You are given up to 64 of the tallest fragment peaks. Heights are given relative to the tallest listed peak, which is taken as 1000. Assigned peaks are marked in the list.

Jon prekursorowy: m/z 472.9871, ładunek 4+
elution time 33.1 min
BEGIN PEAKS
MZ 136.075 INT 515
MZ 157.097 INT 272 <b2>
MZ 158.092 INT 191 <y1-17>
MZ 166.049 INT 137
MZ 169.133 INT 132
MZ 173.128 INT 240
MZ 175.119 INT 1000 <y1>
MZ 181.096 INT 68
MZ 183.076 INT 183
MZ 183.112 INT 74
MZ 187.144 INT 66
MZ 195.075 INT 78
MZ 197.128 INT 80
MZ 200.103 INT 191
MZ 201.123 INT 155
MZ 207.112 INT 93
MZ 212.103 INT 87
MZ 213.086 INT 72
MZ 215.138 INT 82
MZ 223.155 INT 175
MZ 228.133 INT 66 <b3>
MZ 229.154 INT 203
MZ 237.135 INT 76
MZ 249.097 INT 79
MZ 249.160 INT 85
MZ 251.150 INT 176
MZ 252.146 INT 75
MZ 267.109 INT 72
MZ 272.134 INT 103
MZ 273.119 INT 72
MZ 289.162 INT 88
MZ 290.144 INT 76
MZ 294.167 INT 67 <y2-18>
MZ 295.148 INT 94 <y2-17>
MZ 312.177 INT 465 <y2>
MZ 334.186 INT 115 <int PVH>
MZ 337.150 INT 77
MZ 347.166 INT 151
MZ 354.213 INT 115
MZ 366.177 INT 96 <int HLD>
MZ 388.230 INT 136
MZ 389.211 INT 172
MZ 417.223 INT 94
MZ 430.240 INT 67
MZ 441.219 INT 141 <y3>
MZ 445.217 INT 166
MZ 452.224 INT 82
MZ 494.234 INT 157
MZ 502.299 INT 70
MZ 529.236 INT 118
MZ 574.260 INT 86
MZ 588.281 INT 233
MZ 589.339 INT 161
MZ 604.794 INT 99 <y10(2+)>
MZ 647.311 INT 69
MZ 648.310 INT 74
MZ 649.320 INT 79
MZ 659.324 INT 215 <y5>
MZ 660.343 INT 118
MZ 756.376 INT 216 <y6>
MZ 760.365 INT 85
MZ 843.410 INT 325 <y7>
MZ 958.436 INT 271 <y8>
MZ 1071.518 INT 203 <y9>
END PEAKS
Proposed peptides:
1) GVAQEPVHLDSPAFEHR (confidence 99%)
Monoisotopic mass: 1887.9228 Da | Intensity explained: 40% | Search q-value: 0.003 | Protein: Alpha-1B-glycoprotein isoform X1 (A1BG, A0A6J0B390) | Taxon: Vicugna pacos | Neutral mass: 1887.919 Da

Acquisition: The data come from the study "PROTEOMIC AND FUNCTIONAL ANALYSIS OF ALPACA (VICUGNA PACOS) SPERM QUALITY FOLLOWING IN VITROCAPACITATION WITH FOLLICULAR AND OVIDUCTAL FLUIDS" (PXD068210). The sample was prepared from Vicugna pacos. Sample conditions: material: follicular fluid; time: preovulatory (7-9 mm follicles). The proteins had been digested by trypsin. MS/MS on Q Exactive, fragmentation by HCD.